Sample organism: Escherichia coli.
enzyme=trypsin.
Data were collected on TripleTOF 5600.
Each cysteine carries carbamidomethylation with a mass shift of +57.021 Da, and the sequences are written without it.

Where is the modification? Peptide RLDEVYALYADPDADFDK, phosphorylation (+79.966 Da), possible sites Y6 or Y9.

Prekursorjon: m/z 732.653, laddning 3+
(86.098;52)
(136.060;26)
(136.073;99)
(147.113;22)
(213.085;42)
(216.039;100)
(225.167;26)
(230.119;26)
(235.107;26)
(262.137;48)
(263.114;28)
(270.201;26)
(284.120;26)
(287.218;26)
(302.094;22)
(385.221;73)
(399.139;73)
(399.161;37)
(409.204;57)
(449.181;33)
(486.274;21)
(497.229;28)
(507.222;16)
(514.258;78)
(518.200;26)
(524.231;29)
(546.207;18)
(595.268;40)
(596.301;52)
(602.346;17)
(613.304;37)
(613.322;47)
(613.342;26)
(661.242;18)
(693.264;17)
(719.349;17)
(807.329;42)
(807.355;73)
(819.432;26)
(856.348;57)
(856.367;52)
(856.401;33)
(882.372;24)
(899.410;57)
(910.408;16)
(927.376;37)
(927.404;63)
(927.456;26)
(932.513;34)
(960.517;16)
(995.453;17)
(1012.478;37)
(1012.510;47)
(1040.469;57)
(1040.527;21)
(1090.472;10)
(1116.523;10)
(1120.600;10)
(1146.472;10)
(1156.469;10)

Result: site Y6, RLDEVY(ph)ALYADPDADFDK. The ions b6 at 856.367, b7 at 927.404 and b8 at 1040.469 fit Y6 and not Y9.

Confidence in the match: almost certain, 99%
Ions assigned: 86.098 imm. L/I, 136.073 imm. Y, 147.113 y1, 213.085 internal-DP, 216.039 imm. Y(ph), 235.107 internal-YA, 262.137 y2, 284.120 internal-ADP, 302.094 internal-DAD, 385.221 b3, 409.204 y3, 497.229 b4-NH3, 514.258 b4, 524.231 y4, 595.268 y5, 596.301 b5-NH3, 613.322 b5, 661.242 internal-PDADFD, 693.264 y6-NH3, 807.355 y7, 856.367 b6, 927.404 b7, 1012.478 a8, 1040.469 b8, 1156.469 y10